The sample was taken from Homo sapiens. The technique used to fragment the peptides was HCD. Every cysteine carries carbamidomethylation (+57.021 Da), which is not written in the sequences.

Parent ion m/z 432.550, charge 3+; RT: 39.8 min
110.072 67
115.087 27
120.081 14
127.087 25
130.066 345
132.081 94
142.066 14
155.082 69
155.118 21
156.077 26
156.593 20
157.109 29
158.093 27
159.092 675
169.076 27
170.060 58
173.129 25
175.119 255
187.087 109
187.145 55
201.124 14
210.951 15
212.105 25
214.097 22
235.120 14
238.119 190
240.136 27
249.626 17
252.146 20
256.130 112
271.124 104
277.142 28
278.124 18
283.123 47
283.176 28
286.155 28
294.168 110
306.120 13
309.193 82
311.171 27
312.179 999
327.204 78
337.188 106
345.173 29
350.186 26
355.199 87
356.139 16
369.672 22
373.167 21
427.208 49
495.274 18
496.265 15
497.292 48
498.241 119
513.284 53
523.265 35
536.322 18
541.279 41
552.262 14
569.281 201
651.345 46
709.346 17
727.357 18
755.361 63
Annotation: 175.119: y1; 312.179: y2; 156.593: y2²⁺; 427.208: y3; 498.241: y4; 249.626: y4²⁺; 569.281: y5; 755.361: y6; 155.082: b2; 256.130: b3; 355.199: b4; 541.279: b5; 727.357: b6; 157.109: y1-H2O; 158.093: y1-NH3; 294.168: y2-H2O; 369.672: y6-NH3²⁺; 238.119: b3-H2O; 337.188: b4-H2O; 523.265: b5-H2O; 709.346: b6-H2O; 127.087: a2; 327.204: a4; 513.284: a5; 173.129: int. TV-CO; 201.124: int. TV; 286.155: int. VW; 345.173: int. WW-CO; 373.167: int. WW; 110.072: imm(H); 159.092: imm(W)
Rank 1: PGTVWWAADHR
Probability correct: 0.99
Mods: none
Formula: C60H82N18O15
Theoretical neutral mass: 1294.6207 Da
Share of listed intensity explained: 71%
Taxon: Homo sapiens
Precursor neutral mass: 1294.628 Da
Residues whose order the peaks leave open: P1-G2